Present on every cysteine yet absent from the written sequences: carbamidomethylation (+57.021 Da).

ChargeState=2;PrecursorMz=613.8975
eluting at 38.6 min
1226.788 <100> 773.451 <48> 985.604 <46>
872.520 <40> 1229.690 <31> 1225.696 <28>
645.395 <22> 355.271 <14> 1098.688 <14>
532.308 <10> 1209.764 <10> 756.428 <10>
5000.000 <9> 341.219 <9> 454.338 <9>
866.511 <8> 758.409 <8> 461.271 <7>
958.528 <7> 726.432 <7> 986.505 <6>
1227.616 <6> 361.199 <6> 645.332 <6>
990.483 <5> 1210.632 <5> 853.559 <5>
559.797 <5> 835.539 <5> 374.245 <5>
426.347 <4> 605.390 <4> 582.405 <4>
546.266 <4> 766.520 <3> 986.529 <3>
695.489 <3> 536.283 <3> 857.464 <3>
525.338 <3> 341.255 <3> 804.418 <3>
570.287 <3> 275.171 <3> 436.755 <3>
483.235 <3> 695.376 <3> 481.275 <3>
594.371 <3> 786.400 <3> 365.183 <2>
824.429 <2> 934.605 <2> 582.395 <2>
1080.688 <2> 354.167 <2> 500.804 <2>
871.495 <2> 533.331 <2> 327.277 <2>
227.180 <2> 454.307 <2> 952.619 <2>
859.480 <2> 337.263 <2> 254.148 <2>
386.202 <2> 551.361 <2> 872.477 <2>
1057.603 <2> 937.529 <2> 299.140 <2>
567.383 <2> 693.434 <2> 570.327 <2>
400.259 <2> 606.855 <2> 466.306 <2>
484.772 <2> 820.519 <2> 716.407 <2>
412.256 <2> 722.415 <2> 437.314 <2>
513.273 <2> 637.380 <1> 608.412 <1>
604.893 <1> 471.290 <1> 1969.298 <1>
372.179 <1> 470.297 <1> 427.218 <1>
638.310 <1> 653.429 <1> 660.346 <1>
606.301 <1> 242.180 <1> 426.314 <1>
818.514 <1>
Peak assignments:
275.17 y_3 +GAK
374.25 y_4 +V
461.27 y_5 +S
532.31 y_6 +A
645.40 y_7 +L
773.45 y_8 +Q
872.52 y_9 +V
985.60 y_10 +I
1098.69 y_11 +L
355.27 b_3 +KLI
454.34 b_4 +V
582.40 b_5 +Q
695.49 b_6 +L
766.52 b_7 +A
853.56 b_8 +S
952.62 b_9 +V
1080.69 b_11 +GA
756.43 y_8-17
337.26 b_3-18
437.31 b_4-17
835.54 b_8-18
934.61 b_9-18
327.28 a_3
604.89 p-18^2+
605.39 p-17^2+
1226.79 p
341.22 int(IVQ)
412.26 int(VQLA)
Best candidate: KLIVQLASVGAK (confidence 99%)
Mods: none
Error: +3.8 ppm
Backbone bonds with an ion: 10 of 11
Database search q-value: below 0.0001
Measured neutral mass: 1225.780 Da

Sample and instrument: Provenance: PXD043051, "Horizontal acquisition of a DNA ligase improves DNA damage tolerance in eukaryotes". The sample is from Adineta vaga. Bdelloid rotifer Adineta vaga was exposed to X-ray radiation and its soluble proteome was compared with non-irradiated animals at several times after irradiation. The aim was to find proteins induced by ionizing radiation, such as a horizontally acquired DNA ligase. Recorded for this sample: material: whole animal soluble protein extract. Proteins were proteolysed with trypsin. The measurements were made on timsTOF Pro.